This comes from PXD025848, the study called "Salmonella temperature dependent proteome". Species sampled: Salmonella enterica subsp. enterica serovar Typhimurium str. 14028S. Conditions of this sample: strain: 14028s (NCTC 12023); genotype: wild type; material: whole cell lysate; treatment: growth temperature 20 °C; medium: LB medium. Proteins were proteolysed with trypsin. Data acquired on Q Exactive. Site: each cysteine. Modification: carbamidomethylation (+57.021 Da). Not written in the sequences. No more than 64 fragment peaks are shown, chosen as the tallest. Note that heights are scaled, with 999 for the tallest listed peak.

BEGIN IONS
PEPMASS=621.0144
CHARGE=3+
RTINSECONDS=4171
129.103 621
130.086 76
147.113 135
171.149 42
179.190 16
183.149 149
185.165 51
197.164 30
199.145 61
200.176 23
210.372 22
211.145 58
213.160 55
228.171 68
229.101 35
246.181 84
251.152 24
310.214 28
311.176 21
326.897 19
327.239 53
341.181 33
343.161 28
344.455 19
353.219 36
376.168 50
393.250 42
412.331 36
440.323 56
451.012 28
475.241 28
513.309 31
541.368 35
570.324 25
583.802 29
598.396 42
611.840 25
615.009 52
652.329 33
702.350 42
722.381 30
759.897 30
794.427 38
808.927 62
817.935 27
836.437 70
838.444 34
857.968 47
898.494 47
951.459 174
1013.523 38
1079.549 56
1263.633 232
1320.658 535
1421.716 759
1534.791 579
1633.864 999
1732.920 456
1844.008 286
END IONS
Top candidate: KVVLTGPSKDNTPMFVK (firm)
Elemental formula: C84H141N21O24S
Cleavages seen: 15 of 16
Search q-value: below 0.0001
Order not shown by the fragments: P13-M14
Explained peaks: 1633.864 -> y15 | 1421.716 -> y13 | 129.103 -> y1-H2O | 1534.791 -> y14 | 1320.658 -> y12 | 1732.920 -> y16 | 1263.633 -> y11 | 951.459 -> y8 | 147.113 -> y1 | 246.181 -> y2 | 130.086 -> y1-NH3 | 836.437 -> y7 | 228.171 -> b2 | 808.927 -> y15-NH3^2 | 199.145 -> internal VV | 211.145 -> b2-NH3 | 440.323 -> b4 | 1079.549 -> y9 | 213.160 -> internal VL | 327.239 -> b3 | 615.009 -> parent-H2O^3 | 185.165 -> internal VL-CO | 376.168 -> internal PMF | 857.968 -> b16^2 | 598.396 -> b6 | 702.350 -> y13-H2O^2 | 171.149 -> internal VV-CO | 393.250 -> y3 | 412.331 -> a4 | 541.368 -> b5 | 229.101 -> internal PM | 652.329 -> y12-NH3^2 | 513.309 -> b10^2 | 722.381 -> y6 | 583.802 -> y10^2 | 310.214 -> b3-NH3 | 343.161 -> internal TGPS | 611.840 -> b12-H2O^2 | 570.324 -> b11^2 | 200.176 -> a2 | 311.176 -> y5^2